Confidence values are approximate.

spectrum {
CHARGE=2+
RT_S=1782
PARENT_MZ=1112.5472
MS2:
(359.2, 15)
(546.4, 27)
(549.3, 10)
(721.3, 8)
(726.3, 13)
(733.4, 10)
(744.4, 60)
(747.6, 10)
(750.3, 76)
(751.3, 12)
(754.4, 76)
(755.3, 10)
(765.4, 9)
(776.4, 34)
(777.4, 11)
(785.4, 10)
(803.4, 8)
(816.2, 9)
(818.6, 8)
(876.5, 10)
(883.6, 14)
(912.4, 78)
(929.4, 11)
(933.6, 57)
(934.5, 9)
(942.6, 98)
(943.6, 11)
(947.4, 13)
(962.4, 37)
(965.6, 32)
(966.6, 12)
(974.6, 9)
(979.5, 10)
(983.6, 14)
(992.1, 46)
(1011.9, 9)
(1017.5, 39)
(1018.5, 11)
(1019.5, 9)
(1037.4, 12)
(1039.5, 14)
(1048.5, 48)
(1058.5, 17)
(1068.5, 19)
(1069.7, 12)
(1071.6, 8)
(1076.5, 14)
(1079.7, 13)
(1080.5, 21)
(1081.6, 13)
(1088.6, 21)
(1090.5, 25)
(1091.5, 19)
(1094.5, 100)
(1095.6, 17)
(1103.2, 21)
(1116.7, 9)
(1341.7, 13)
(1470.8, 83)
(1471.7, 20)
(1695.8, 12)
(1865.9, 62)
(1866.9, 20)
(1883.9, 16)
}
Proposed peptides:
* AAVVPQEHQGVPQEPQGLPDQ (confidence 90%)
PTMs: none | Formula: C96H150N28O33 | Monoisotopic mass: 2223.0920 Da | Precursor error: -5.5 ppm | Share of listed intensity explained: 44% | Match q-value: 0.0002 | Observed mass: 2223.080 Da | Termini: one end was not made by the enzyme
Fragment annotation:
| m/z | ion |
|---|---|
| 359.2 | y3 |
| 549.3 | b6-NH3 |
| 754.4 | y7 |
| 755.3 | y7 iso1 |
| 765.4 | y14^2 |
| 883.6 | y8 |
| 933.6 | b18^2 or y17-H2O^2 |
| 942.6 | y17^2 or b9-H2O |
| 992.1 | y18^2 |
| 1017.5 | b10 |
| 1018.5 | b10 iso1 |
| 1088.6 | a11 |
| 1090.5 | y10-H2O |
| 1091.5 | y10-H2O iso1 |
| 1116.7 | b11 |
| 1341.7 | b13 |
| 1470.8 | b14 |
| 1471.7 | b14 iso1 |
| 1695.8 | b16 |
| 1865.9 | b18 |
| 1866.9 | b18 iso1 |
| 1883.9 | y17 |

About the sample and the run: Experimental condition: run type: standard; material: synthetic tryptic peptide pool. Fragment spectra were generated by CID and measured on Orbitrap Fusion ETD. Low-resolution MS/MS; allow 0.5 m/z on fragment masses. Source: synthetic peptides.